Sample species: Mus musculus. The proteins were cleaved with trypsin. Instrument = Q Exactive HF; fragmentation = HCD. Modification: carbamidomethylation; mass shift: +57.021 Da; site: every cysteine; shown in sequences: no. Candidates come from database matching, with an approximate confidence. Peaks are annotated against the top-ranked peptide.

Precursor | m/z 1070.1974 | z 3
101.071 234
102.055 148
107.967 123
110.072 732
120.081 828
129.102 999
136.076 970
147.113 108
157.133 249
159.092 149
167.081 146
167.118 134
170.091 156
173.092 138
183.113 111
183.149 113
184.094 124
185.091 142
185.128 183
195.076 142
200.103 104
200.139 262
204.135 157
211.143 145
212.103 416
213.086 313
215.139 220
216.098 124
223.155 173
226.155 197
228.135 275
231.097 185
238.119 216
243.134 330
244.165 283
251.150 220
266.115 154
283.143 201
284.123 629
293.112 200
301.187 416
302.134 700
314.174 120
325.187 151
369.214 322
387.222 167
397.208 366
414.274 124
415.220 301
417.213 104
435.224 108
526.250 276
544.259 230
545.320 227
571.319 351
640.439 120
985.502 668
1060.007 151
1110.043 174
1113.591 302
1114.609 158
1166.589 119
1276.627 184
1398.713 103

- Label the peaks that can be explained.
  101.071,immonium Q
102.055,a1
120.081,immonium F
129.102,y1-H2O
136.076,immonium Y
147.113,y1
157.133,internal AI-CO
159.092,immonium W
173.092,internal TA
185.128,internal AI
213.086,b2-H2O
215.139,internal LT
226.155,y2-H2O
231.097,b2
243.134,internal IE
244.165,y2
284.123,b3-H2O
301.187,y3
302.134,b3
387.222,a4
397.208,b4-H2O
414.274,y4
415.220,b4
435.224,internal GYLT
526.250,b5-H2O
544.259,b5
545.320,y5
985.502,y8
1110.043,y18++
1113.591,y9
1166.589,y19++
1276.627,y21++

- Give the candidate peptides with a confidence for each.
  ETAIELGYLTAEQFDEWVKPK(succ)DMLGPK, probability 99%

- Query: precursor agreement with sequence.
  That is an error of +0.6 ppm, since the calculated m/z is 1070.1968.

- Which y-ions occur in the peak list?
  y1, y2, y3, y4, y5, y8, y9, y18, y19 and y21.

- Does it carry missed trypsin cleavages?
  No missed cleavages.

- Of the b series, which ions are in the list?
  b2, b3, b4 and b5.